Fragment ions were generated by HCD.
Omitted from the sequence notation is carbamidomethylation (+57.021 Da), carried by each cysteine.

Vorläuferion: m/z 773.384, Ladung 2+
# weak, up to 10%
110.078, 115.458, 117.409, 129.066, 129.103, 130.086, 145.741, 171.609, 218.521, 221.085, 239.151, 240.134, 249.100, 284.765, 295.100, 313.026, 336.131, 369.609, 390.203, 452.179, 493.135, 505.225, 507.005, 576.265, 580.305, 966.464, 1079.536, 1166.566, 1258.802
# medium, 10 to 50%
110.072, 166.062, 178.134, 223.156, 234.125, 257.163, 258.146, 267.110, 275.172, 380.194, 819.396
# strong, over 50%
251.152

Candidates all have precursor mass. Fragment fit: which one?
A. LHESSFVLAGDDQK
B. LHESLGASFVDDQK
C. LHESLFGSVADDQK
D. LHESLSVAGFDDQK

Pick C, LHESLFGSVADDQK. Matched b and y fragment ions: 7 for A, 9 for B, 11 for C and 9 for D.

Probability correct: 99%
Matched peaks:
* 110.072 = H immonium
* 129.103 = y1-H2O
* 130.086 = y1-NH3
* 223.156 = a2
* 249.100 = HE-H2O internal
* 251.152 = b2
* 257.163 = y2-H2O
* 258.146 = y2-NH3
* 267.110 = HE internal
* 275.172 = y2
* 380.194 = b3
* 390.203 = y3
* 505.225 = y4
* 576.265 = y5
* 580.305 = b5
* 819.396 = y8
* 966.464 = y9
* 1079.536 = y10
* 1166.566 = y11